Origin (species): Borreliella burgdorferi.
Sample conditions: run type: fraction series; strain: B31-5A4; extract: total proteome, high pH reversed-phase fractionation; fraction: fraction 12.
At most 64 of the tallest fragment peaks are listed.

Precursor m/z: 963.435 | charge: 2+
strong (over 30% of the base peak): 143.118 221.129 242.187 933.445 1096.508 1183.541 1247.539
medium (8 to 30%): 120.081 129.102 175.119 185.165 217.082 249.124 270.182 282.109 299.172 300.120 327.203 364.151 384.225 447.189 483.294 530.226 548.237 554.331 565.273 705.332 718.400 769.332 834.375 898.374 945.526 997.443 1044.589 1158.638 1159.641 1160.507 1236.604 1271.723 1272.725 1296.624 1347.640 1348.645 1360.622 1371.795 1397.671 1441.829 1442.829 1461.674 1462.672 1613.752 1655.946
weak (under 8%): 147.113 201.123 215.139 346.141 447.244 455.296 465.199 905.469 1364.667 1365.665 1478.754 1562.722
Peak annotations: 175.119 is y1+, 565.273 is y4+, 769.332 is y6+, 898.374 is y7+, 997.443 is y8+, 1160.507 is y9+, 1247.539 is y10+, 1360.622 is y11+, 1461.674 is y12+, 1562.722 is y13+, 249.124 is b2+, 364.151 is b3+, 465.199 is b4+, 705.332 is y6-CH4SO+, 834.375 is y7-CH4SO+, 933.445 is y8-CH4SO+, 1096.508 is y9-CH4SO+, 1183.541 is y10-CH4SO+, 1296.624 is y11-CH4SO+, 1397.671 is y12-CH4SO+, 1613.752 is y14-CH4SO+, 346.141 is b3-H2O+, 447.189 is b4-H2O+, 548.237 is b5-H2O+, 221.129 is a2+, 120.081 is immonium F, 1462.672 is y12+ M+1
Call: TFDTTISYVEGM[Oxidation]QFDR
Conf.: 0.99
Modifications: oxidation on M12
Share of listed intensity explained: 57%